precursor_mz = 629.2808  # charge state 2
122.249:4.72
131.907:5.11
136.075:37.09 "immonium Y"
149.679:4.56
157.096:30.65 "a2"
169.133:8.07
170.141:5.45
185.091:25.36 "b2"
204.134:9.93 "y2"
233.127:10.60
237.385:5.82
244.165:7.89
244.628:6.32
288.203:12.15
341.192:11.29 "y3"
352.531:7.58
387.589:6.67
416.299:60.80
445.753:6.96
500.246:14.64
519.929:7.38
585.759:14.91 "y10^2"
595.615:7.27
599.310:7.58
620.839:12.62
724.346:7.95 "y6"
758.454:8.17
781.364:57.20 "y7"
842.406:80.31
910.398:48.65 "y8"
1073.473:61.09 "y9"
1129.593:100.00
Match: SPYEGGYYHGK [confident, 99%]
Theoretical neutral mass: 1256.5462 Da
Share of listed intensity explained: 44%
Bond coverage: 7 of 10
Order not shown by the fragments: G6-Y8, G10-K11

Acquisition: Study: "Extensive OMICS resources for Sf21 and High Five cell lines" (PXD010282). Organisms in this study: Spodoptera frugiperda and Trichoplusia ni. Conditions of this sample: strain: High Five; material: cells; extract: tryptic peptides, high pH reversed-phase prefractionated; method: MaxQuant Andromeda peak list, HCD FTMS. Proteins were subjected to digestion with trypsin. Fragments with a clear isotope pattern were recalculated as singly charged ions.